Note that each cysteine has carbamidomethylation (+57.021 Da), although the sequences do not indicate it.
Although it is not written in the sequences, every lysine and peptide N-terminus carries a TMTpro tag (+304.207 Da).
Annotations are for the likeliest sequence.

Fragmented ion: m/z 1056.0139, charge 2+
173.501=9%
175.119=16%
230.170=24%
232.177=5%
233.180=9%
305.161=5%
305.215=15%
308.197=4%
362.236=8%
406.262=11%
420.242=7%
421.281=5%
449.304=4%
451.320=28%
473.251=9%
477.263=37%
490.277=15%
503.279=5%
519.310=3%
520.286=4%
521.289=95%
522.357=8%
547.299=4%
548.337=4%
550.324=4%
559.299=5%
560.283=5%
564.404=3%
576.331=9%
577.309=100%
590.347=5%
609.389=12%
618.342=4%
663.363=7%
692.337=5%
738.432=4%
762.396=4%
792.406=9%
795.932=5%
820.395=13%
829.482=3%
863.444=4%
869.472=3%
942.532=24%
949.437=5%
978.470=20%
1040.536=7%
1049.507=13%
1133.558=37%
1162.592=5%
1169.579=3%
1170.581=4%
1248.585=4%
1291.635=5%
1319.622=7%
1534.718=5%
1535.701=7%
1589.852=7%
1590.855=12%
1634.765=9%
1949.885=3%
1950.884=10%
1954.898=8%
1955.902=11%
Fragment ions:
175.12,y1
305.16,y2-NH3
305.22,whole tag
362.24,b1
473.25,y4-NH3
477.26,b2
490.28,y4
548.34,a3
559.30,y5-H2O
560.28,y5-NH3
576.33,b3
577.31,y5
663.36,b4
692.34,y6
792.41,b5
820.40,y7
863.44,b6
949.44,y8
978.47,b7
1049.51,b8
1133.56,y10
1162.59,b9
1248.59,y11
1291.64,b10
1319.62,y12
1534.72,b12
1535.70,y14
1634.77,y15
Possible peptides:
#1 GDVSEADALEQDSPAFR [0.99]
Mods: only the fixed ones | Chemical formula: C83[13C]7H140N22[15N]2O34 | Monoisotopic mass: 2110.0139 Da | Error: -0.3 ppm | Share of listed intensity explained: 52% | Bond coverage: 14 of 16 | Residues whose order the peaks leave open: P14-F16
Looks chimeric with: TDPPIIEGNMESAK (2+, m/z 1055.57): y1 451.32, b2 521.29, y2 522.36, y3 609.39, b3 618.34, y4 738.43, y5 869.47, y7 1040.54, y8 1169.58, y12 1589.85

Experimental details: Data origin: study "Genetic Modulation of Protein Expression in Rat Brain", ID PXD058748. The material is from Rattus norvegicus. Sample details: material: whole brain. The digest was prepared with trypsin. Acquisition: HCD on Orbitrap Fusion.